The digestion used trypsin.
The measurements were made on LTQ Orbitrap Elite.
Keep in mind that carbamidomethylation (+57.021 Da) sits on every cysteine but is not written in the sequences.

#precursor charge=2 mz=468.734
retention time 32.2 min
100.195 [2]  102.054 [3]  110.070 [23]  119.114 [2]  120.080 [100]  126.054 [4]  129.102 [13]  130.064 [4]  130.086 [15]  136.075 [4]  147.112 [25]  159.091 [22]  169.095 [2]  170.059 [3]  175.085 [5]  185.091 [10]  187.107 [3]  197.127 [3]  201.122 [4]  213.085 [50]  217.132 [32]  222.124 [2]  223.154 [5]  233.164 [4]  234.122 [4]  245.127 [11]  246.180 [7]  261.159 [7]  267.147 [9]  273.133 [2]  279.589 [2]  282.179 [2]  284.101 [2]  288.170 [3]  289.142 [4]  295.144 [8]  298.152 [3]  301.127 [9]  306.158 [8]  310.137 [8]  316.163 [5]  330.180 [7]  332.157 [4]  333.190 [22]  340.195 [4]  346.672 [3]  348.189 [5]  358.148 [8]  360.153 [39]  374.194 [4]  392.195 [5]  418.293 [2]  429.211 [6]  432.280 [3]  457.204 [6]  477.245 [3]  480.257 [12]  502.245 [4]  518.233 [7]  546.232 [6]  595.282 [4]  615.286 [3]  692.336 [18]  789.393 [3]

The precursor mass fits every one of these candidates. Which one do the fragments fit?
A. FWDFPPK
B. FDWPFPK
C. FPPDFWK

C, i.e. FPPDFWK. Tally of matched b and y ions: 2 for A, 3 for B and 9 for C.

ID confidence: 0.99
Peak assignments: 120.080: imm. F, 129.102: y_1-H2O, 130.086: y_1-NH3, 147.112: y_1, 159.091: imm. W, 185.091: internal PD-CO, 213.085: internal PD, 217.132: a_2, 245.127: b_2, 289.142: y_4-H2O²⁺, 310.137: internal PPD, 316.163: y_2-NH3, 333.190: y_2, 346.672: y_5²⁺, 360.153: internal PDF, 429.211: a_4, 457.204: b_4, 480.257: y_3, 546.232: internal PDFW, 595.282: y_4, 692.336: y_5, 789.393: y_6